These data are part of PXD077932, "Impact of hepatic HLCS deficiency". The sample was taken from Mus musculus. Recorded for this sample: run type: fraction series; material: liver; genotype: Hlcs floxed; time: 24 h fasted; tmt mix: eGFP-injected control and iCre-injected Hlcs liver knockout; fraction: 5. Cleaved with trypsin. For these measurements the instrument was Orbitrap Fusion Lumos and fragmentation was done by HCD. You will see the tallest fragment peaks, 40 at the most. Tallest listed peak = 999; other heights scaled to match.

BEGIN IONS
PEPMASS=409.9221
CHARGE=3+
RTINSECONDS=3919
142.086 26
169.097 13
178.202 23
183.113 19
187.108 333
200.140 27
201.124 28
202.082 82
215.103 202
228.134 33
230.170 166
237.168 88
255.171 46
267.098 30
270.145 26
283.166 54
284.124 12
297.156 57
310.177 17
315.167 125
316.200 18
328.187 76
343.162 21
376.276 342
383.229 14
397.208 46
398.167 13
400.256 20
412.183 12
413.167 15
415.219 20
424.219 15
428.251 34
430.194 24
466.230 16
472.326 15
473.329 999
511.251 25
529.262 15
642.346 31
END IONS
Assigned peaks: [(376.276, "y1 +K(+229.16)"), (473.329, "y2 +P"), (237.168, "y2^2"), (215.103, "b2 +DV"), (328.187, "b3 +L"), (415.219, "b4 +S"), (529.262, "b5 +N"), (642.346, "b6 +L"), (310.177, "b3-H2O"), (397.208, "b4-H2O"), (511.251, "b5-H2O"), (187.108, "a2"), (183.113, "internal-LS-H2O"), (200.140, "internal-NL-CO"), (201.124, "internal-LS"), (202.082, "internal-SN"), (228.134, "internal-NL"), (297.156, "internal-LSN-H2O"), (315.167, "internal-LSN"), (428.251, "internal-LSNL"), (230.170, "whole tag")]
Peptide: DVLSNLIPK(+229.16) [firm, 99%]
Mass error: +0.6 ppm
Matched intensity: 87%
Backbone bonds with an ion: 7 of 8
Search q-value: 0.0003
Species: Mus musculus
Measured neutral mass: 1226.744 Da